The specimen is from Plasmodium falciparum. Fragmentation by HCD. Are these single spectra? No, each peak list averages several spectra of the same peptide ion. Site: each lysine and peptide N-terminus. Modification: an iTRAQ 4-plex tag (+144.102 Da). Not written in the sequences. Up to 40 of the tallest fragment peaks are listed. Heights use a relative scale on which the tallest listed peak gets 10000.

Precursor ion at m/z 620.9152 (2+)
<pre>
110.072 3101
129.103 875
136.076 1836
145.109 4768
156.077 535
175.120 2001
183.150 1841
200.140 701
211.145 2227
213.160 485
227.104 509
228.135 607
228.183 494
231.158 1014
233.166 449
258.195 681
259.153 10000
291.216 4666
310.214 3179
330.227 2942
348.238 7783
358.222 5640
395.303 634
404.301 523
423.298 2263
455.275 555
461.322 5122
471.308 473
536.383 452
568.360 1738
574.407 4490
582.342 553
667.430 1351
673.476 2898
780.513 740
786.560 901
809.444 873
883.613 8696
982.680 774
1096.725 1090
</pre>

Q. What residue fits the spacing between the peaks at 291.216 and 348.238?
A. The spacing of 57.022 matches glycine (G), whose residue mass is 57.021.

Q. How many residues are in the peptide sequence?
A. The peptide has 9 residues.

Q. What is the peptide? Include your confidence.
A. NVPIVLIGK (0.99)

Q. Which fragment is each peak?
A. 259.153 b(1), 883.613 y(7), 348.238 y(2), 358.222 b(2), 461.322 y(3), 145.109 intact tag, 291.216 y(1), 574.407 y(4), 310.214 internal VPI, 330.227 a(2), 673.476 y(5), 423.298 internal PIVL, 211.145 internal PI, 183.150 internal PI-CO, 568.360 b(4), 667.430 b(5), 231.158 a(1), 786.560 y(6), 982.680 y(8), 780.513 b(6), 455.275 b(3), 213.160 internal IV, 536.383 internal PIVLI

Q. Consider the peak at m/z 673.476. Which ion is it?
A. m/z 673.476 is identified as y(5), representing the last 5 residues (VLIGK), charge 1+.